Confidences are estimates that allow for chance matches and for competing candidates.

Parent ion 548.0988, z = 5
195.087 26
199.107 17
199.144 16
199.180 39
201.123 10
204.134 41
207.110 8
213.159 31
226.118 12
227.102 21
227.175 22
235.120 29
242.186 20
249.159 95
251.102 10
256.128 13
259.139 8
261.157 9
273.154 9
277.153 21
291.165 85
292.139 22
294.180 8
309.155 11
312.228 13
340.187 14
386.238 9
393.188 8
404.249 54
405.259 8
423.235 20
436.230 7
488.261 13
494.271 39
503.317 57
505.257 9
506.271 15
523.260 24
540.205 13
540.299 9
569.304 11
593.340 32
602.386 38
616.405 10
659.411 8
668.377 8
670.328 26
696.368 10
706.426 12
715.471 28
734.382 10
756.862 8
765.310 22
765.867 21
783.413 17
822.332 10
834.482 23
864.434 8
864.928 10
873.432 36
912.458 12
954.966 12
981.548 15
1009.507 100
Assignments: 204.134 = y2+ +GK, 291.165 = y3+ +S, 404.249 = y4+ +L, 503.317 = y5+ +V, 602.386 = y6+ +V, 715.471 = y7+ +L, 273.154 = b2+ +SK[+57.0215], 981.548 = b8+, 873.432 = b15++, 954.966 = b16++ +Y, 386.238 = y4-H2O+, 256.128 = b2-NH3+, 864.434 = b15-H2O++, 312.228 = int. LVV, 864.928 = b15-H2O++ isotope
Peptide call: SK[+57.0215]PHTIFLPQHTDADYILVVLSGK
Conf.: 0.20
Could also be: SKPH[+57.0215]TIFLPQHTDADYILVVLSGK, probability 0.15
Localization is not certain.

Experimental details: The sample was digested using trypsin. Fragment ions were generated by HCD.